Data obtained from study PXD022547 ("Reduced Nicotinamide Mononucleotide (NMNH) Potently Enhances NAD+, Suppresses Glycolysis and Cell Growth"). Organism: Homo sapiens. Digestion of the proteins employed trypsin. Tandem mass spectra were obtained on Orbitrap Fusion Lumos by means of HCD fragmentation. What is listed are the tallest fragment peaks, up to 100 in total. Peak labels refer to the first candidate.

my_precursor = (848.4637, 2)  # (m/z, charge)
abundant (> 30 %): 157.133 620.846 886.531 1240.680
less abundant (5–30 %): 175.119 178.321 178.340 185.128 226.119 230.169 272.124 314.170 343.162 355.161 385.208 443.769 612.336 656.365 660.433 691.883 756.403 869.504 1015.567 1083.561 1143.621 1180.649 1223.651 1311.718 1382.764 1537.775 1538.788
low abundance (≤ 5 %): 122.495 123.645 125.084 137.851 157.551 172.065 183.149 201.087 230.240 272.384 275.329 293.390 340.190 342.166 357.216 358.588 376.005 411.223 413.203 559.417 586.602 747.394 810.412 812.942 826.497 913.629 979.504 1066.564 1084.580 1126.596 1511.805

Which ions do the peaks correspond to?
[(175.12, "y(1)"), (660.43, "y(3)"), (886.53, "y(5)"), (1015.57, "y(6)"), (1143.62, "y(7)"), (1240.68, "y(8)"), (620.85, "y(8)++"), (1311.72, "y(9)"), (656.37, "y(9)++"), (1382.76, "y(10)"), (691.88, "y(10)++"), (1511.81, "y(11)"), (756.40, "y(11)++"), (812.94, "y(12)++"), (185.13, "b(2)"), (314.17, "b(3)"), (385.21, "b(4)"), (869.50, "y(5)-NH3"), (1126.60, "y(7)-NH3"), (1223.65, "y(8)-NH3"), (612.34, "y(8)-NH3++"), (747.39, "y(11)-H2O++"), (157.13, "a(2)"), (201.09, "internal EA"), (226.12, "internal PQ"), (272.12, "internal EAA"), (355.16, "internal PQE"), (230.17, "tag ion")]

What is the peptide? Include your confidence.
AIEAAPQEPEQK[TMT6plex]R
Chance of being right: 99%

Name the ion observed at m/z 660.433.
At m/z 660.433 the ion is y(3), which denotes the last 3 residues (QKR), charge 1+.